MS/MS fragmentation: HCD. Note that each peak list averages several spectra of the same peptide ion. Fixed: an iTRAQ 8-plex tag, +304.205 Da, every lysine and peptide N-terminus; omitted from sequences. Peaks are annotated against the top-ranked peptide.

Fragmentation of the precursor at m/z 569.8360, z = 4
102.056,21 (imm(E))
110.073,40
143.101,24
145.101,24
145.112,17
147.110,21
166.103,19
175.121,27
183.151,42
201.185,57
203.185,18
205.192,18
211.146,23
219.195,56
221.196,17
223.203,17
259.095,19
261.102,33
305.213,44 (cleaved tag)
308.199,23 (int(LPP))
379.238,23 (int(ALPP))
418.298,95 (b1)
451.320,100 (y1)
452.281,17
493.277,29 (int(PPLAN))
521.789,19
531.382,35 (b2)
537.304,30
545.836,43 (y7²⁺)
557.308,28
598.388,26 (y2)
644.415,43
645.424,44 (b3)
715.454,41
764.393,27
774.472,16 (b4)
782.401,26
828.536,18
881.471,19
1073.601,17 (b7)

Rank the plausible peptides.
LLNENNALPPLANFK (confidence 0.99)

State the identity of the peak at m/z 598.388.
mz=598.388; ion=y2; description=the last 2 residues (FK), charge 1+

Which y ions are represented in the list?
y1, y2 and y7.

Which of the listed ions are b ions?
b1, b2, b3, b4 and b7.